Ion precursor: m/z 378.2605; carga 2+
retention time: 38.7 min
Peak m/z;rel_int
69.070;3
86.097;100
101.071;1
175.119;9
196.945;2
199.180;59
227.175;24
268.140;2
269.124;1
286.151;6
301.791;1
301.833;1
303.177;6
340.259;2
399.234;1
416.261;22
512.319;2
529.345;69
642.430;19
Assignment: LLLAGIR
Estimated confidence: secure
Chemical formula: C35H66N10O8
Mass error: -0.1 ppm
Explained intensity: 93%
Bonds covered: 4 of 6
Source protein: PCL7 protein (SMACR_04538, A0A8S8ZL18)
Observed mass: 754.506 Da
Residues whose order the peaks leave open: A4-I6
Interpreted peaks:
  86.097 L/I immonium
  529.345 y5
  199.180 a2
  227.175 b2
  416.261 y4
  642.430 y6
  175.119 y1
  512.319 y5-NH3
  340.259 b3
  399.234 y4-NH3

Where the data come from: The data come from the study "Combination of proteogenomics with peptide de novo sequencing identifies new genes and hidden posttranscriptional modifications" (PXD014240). Sample origin: Sordaria macrospora. Experimental condition: strain: R19027 (wild type); genotype: wild type; genome: PRJNA391581; material: mycelium; time: 7 days; medium: BMM liquid medium; method: trypsin digestion, pH 8. The digestion used trypsin.